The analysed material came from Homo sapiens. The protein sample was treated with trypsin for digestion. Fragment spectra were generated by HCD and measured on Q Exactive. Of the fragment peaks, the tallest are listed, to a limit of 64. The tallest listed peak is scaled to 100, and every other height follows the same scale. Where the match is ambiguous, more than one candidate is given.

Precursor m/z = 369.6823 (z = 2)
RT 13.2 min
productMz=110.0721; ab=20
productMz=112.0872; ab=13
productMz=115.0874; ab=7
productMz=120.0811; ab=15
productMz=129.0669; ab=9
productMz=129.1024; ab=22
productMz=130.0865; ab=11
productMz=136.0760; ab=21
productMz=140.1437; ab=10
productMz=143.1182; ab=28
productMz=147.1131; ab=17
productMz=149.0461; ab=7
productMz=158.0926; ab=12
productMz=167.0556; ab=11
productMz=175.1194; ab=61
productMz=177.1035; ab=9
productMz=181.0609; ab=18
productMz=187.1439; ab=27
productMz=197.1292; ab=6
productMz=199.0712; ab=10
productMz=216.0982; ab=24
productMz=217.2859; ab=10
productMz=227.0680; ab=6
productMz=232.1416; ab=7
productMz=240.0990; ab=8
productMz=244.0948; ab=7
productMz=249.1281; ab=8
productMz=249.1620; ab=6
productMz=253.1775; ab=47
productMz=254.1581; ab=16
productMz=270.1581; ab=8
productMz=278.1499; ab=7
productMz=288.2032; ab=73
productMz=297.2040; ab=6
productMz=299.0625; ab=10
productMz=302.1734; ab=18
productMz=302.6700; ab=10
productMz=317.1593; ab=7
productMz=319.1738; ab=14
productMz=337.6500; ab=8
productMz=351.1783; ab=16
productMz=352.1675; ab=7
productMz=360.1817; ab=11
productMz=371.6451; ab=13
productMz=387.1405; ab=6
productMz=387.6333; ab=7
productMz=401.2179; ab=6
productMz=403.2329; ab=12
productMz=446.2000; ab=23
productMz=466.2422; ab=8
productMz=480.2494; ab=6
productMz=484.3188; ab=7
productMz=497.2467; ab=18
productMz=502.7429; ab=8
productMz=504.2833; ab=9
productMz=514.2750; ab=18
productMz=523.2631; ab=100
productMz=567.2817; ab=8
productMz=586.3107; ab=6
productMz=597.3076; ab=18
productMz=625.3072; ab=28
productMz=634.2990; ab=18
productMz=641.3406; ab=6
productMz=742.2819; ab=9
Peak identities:
  175.1194 y1 +R
  232.1416 y2 +G
  319.1738 y3 +S
  466.2422 y4 +F
  523.2631 y5 +G
  216.0982 b2 +SQ
  158.0926 y1-NH3
  634.2990 y6-NH3
  317.1593 y6-H2O++
  199.0712 b2-NH3
  112.0872 immonium R-NH3
  120.0811 immonium F
Putative peptide: SQGFSGR
Match probability: 95%
Alternatives: -
Monoisotopic mass: 737.3457 Da | Precursor error: +5.9 ppm | Backbone bonds with an ion: 5 of 6 | Residues the ladder does not order: S1-Q2